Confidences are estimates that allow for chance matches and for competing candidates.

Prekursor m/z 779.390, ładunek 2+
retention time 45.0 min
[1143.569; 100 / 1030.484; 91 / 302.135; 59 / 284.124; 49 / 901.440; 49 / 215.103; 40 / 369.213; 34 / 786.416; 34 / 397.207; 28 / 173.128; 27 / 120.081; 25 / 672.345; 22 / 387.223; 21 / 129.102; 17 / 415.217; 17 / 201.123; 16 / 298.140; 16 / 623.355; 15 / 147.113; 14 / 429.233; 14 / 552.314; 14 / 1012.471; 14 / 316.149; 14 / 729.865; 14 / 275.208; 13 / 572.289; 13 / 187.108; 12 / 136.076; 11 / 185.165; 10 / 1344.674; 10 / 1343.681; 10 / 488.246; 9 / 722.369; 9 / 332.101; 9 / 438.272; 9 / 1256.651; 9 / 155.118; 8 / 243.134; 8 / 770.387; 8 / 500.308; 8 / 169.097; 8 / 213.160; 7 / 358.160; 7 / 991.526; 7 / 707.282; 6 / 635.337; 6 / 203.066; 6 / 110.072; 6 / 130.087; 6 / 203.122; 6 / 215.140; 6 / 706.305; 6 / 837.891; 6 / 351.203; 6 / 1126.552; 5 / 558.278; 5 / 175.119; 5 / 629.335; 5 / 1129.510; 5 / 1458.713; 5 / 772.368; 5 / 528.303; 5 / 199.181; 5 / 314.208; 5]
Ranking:
  VDSILEDYANYKK [0.99]
PTMs: none
Molecular formula: C70H108N16O24
Calculated monoisotopic mass: 1556.7722 Da
Explained intensity: 81%
Bond coverage: 12 of 12
Protein match: Mortality factor 4-like protein 1 (MORF4L1, Q9UBU8)
Protein positions: 229-241
Species: Homo sapiens
Fragment ions:
ion	m/z
y1	147.113
y2	275.208
y3	438.272
y4	552.314
y5	623.355
y6	786.416
y7	901.440
y8	1030.484
y9	1143.569
y9++	572.289
y10	1256.651
y11	1343.681
y11++	672.345
y12	1458.713
y12++	729.865
b2	215.103
b3	302.135
b4	415.217
b5	528.303
b7	772.368
y1-H2O	129.102
y1-NH3	130.087
y8-H2O	1012.471
y9-NH3	1126.552
b3-H2O	284.124
b4-H2O	397.207
a2	187.108
a4	387.223
a5	500.308
p-H2O++	770.387
SI-CO internal	173.128
SI internal	201.123
DS internal	203.066
LE-CO internal	215.140
LE internal	243.134
DSI-H2O internal	298.140
SIL internal	314.208
DSI internal	316.149
LED internal	358.160
DSIL internal	429.233
immonium Y	136.076
y11 isotope	1344.674

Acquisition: Material from Homo sapiens was analysed. Peptides were fragmented with HCD.